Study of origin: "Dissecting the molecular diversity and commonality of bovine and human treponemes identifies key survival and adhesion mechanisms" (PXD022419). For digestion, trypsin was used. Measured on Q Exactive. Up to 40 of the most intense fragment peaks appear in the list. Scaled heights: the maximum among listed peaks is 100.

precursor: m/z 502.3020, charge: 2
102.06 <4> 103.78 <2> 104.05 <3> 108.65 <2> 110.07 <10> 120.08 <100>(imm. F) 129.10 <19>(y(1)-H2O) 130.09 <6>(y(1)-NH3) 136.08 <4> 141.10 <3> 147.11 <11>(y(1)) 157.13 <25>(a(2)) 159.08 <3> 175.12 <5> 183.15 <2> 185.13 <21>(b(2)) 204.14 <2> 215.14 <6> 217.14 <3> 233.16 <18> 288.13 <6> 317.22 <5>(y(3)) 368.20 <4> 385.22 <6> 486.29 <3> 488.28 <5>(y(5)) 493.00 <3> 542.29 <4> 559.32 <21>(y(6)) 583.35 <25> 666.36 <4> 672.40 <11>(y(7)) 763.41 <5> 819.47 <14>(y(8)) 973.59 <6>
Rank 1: IAFIAGNGLK 0.99
Mods: none; Elemental formula: C47H78N12O12; Matched intensity: 64%; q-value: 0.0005; Neutral mass: 1002.589 Da